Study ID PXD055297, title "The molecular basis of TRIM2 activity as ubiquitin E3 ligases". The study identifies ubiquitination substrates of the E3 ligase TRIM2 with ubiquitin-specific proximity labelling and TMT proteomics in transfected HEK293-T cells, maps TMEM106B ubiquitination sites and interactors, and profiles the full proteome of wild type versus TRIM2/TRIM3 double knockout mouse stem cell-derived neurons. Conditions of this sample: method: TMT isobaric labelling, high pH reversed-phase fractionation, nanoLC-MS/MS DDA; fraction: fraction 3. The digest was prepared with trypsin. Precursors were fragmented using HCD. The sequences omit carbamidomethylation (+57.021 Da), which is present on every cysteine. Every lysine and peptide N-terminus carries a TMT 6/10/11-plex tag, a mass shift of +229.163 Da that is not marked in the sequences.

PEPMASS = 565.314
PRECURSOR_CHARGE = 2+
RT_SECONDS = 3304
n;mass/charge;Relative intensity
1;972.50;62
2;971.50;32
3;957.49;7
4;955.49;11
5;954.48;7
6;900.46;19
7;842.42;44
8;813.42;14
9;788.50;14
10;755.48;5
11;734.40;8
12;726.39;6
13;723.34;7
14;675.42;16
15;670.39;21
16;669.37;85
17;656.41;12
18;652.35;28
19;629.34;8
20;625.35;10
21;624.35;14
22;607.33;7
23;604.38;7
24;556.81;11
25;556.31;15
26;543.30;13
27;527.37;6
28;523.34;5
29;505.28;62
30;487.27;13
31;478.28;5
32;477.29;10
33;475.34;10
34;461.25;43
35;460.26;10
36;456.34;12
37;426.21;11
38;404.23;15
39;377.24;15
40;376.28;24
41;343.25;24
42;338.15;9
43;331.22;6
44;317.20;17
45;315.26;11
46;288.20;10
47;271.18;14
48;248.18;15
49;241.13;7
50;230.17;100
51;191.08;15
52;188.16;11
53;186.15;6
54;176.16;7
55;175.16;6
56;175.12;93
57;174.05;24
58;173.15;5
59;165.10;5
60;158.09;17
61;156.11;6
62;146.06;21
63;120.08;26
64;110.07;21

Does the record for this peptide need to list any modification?
Yes, this peptide has oxidation to kynurenine on W5.

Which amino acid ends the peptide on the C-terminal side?
Arginine, R.

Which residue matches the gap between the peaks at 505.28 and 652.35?
The separation is 147.07, consistent with phenylalanine (F) at residue mass 147.07.

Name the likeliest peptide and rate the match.
SSTFW[+3.9949]LR
Chance of being right: 0.90
Alternatives: nothing close

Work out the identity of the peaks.
230.17 (intact tag), 175.12 (y1), 505.28 (b3), 842.42 (b5), 461.25 (y3-17), 652.35 (b4), 120.08 (Imm-F), 317.20 (b1), 158.09 (y1-17), 556.31 (prec-18^2+), 404.23 (b2), 271.18 (y2-17), 624.35 (a4), 813.42 (y6), 487.27 (b3-18), 477.29 (a3), 625.35 (y4), 288.20 (y2), 726.39 (y5), 478.28 (y3)

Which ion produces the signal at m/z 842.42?
m/z 842.42 represents b5, namely the first 5 residues (SSTFW), charge 1+.

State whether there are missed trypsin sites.
No, none.

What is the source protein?
Mitochondrial Rho GTPase 1 (RHOT1, Q8IXI2, Homo sapiens), residues 589 to 595; number of other genes with the same peptide: 1.